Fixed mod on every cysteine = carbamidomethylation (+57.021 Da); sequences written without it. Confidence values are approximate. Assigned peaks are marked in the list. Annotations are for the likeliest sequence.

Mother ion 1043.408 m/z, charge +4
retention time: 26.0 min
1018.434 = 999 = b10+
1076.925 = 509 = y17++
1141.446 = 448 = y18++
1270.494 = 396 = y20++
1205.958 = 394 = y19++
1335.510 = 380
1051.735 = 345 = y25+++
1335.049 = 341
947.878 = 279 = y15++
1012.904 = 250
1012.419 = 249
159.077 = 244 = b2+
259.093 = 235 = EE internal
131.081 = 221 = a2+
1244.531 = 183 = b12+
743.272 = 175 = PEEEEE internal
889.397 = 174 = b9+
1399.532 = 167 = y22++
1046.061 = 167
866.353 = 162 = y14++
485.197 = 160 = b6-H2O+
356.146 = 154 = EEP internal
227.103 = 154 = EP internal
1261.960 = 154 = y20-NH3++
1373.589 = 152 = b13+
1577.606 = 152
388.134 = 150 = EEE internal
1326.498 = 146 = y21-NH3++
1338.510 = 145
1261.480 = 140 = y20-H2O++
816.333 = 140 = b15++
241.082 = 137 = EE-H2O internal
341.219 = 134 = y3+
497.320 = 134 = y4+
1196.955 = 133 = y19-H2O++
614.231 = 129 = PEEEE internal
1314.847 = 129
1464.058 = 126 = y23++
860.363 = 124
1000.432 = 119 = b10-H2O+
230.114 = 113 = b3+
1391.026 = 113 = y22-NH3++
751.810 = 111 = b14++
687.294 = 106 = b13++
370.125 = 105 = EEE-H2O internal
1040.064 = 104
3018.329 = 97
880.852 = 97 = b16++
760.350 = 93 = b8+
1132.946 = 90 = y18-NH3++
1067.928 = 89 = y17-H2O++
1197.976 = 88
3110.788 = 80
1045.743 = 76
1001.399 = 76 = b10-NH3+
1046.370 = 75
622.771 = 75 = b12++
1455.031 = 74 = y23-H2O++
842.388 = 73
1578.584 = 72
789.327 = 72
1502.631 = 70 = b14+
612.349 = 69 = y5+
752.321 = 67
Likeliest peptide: SAAGSEKEEEPEEEEEEEEEYDEEEEEEDDDRPPK
Chance of being right: 99%
Bond coverage: 17 of 34
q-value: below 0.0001
Source protein: Transcription elongation factor SPT5 (Supt5h, O55201)
Measured neutral mass: 4169.603 Da
Order not fixed by the main ion series: S1-A2, G4-E8, P11-E12, D22-D30, P33-K35

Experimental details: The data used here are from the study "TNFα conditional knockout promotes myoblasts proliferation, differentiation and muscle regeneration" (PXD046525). Sample origin: Mus musculus. Sample conditions: material: primary myoblasts; genotype: floxed control (Tnf flox); time: 2 days differentiation; extract: nuclear protein fraction. Proteins were digested with trypsin. Setup: Orbitrap Exploris 480, HCD.